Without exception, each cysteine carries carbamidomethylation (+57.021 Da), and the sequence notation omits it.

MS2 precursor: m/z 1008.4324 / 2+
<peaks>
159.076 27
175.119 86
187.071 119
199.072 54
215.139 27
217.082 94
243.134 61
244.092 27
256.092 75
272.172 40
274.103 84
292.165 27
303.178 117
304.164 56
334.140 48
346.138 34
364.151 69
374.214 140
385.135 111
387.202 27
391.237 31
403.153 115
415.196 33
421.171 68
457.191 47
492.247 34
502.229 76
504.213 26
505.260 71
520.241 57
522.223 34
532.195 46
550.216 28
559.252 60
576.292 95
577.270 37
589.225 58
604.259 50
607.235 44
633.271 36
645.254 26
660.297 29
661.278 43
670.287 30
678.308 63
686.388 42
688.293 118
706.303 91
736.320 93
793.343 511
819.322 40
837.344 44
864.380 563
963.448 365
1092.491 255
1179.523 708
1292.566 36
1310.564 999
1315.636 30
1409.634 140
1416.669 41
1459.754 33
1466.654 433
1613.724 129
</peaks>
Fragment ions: y1 (175.119), y3 (303.178), y4 (374.214), y5 (505.260), y6 (576.292), y7 (736.320), y8 (793.343), y9 (864.380), y10 (963.448), y11 (1092.491), y12 (1179.523), y13 (1310.564), y14 (1409.634), y15 (1466.654), y16 (1613.724), b2 (187.071), b3 (274.103), b5 (550.216), b6 (607.235), b7 (706.303), b8 (837.344), b3-H2O (256.092), b4-H2O (385.135), b6-H2O (589.225), b7-H2O (688.293), a2 (159.076), a5 (522.223), a7 (678.308), int(ES-H2O) (199.072), int(ES) (217.082), int(FGV) (304.164), int(EFG) (334.140), int(SEF-H2O) (346.138), int(SEF) (364.151), int(SEFG) (421.171)
What it could be: {"GESEFGVMSEVAGCAMAGAR": "99%"}
Mods: only the fixed ones
Formula: C81H130N24O30S3
Calculated monoisotopic mass: 2014.8547 Da
Error: -2.2 ppm
Explained intensity: 83%
Backbone bonds with an ion: 17 of 19
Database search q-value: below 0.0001
Protein match: Ferredoxin oxidoreductase alpha subunit (forA1, O67254)
Residues: 84-103
Taxon: Aquifex aeolicus
Measured neutral mass: 2014.850 Da

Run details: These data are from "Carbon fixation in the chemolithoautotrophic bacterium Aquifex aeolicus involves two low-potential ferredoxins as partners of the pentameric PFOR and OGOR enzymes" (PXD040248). The sample under study is from Aquifex aeolicus. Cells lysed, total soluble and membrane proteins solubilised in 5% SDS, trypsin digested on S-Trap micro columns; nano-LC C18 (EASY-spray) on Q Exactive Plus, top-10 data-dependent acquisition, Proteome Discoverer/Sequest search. Conditions of this sample: strain: VF5; material: cells; medium: SME mineral medium with thiosulfate under H2/CO2; time: late exponential phase; extract: total protein extract (5% SDS), S-Trap digestion. Peptides were produced with trypsin as the protease. How were the ions fragmented? By HCD.